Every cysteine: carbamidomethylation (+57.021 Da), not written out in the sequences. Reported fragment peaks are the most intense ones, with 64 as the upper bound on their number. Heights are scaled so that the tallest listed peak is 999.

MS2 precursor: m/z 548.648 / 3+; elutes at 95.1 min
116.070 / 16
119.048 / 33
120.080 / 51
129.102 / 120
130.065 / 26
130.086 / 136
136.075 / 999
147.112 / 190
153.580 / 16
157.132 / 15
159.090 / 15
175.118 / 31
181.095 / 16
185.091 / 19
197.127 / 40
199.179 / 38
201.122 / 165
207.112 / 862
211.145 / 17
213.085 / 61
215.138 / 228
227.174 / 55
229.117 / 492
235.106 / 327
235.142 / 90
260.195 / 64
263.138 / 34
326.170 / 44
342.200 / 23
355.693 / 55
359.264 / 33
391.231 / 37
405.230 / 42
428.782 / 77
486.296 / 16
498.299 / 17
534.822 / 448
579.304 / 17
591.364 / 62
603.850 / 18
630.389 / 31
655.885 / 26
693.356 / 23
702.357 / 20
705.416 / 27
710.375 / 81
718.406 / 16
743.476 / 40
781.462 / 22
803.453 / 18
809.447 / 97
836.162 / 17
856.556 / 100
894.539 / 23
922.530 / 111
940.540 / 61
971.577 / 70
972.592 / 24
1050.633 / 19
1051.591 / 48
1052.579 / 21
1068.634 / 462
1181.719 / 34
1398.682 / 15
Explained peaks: {"y1 +K": 147.112, "y2 +I": 260.195, "y3 +V": 359.264, "y5 +RD": 630.389, "y6 +I": 743.476, "y7 +I": 856.556, "y7^2": 428.782, "y8 +D": 971.577, "y8^2": 486.296, "y9 +P": 1068.634, "y9^2": 534.822, "y10 +I": 1181.719, "y10^2": 591.364, "y11^2 +E": 655.885, "y12^2 +V": 705.416, "b2 +AY": 235.106, "y1-H2O": 129.102, "y1-NH3": 130.086, "y9-H2O": 1050.633, "a2": 207.112, "int PD-CO": 185.091, "int II-CO": 199.179, "int VE-CO": 201.122, "int IP": 211.145, "int PD": 213.085, "int II": 227.174, "int VE": 229.117, "int YV-CO": 235.142, "int YV": 263.138, "int IPD": 326.170, "int VEI": 342.200, "int DIIR": 498.299, "int PDIIRD": 710.375, "imm. Y": 136.075}
Assignment: AYVEIPDIIRDVIK
Confidence: very high
Other candidates: none
Formula: C76H126N18O22
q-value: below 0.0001
Source protein: S-adenosylmethionine synthase (metK, A0A0K2G880)
Protein positions: 62-75
Species: Nitrospira moscoviensis
Observed mass: 1642.922 Da
Residues the ladder does not order: A1-Y2, R10-D11

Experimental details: Sample species: Nitrospira moscoviensis. Digestion: trypsin. The spectra were recorded on Q Exactive.